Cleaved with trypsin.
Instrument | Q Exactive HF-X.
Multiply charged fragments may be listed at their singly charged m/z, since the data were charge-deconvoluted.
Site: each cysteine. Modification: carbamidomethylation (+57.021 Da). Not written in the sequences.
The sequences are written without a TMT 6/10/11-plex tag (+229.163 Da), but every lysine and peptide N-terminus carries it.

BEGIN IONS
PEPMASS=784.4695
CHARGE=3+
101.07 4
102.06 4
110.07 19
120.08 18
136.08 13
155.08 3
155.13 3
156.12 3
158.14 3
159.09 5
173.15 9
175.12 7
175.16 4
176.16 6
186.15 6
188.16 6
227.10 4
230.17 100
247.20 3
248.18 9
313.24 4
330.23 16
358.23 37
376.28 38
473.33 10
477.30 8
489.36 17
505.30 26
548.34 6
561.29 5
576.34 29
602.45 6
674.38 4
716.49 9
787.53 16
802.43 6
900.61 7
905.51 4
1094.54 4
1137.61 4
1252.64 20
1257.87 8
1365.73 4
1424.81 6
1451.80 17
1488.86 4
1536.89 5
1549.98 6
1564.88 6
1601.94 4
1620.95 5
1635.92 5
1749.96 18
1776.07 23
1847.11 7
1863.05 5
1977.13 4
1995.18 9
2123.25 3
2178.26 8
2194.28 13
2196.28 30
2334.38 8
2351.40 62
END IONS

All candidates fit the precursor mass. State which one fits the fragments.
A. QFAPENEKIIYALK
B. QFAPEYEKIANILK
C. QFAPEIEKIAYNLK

QFAPEYEKIANILK, option B. The b and y ions that match come to 10 for A, 20 for B and 10 for C.

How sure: firm, 99%
What each peak is: 376.28 y1 | 489.36 y2 | 602.45 y3 | 716.49 y4 | 787.53 y5 | 900.61 y6 | 1257.87 y7 | 1549.98 y9 | 1776.07 y11 | 1847.11 y12 | 358.23 b1 | 505.30 b2 | 576.34 b3 | 802.43 b5 | 1094.54 b7 | 1451.80 b8 | 1564.88 b9 | 1635.92 b10 | 1749.96 b11 | 1863.05 b12 | 330.23 a1 | 477.30 a2 | 548.34 a3 | 1536.89 a9 | 2351.40 p | 227.10 internal PE | 101.07 immonium Q | 102.06 immonium E | 120.08 immonium F | 136.08 immonium Y | 230.17 whole tag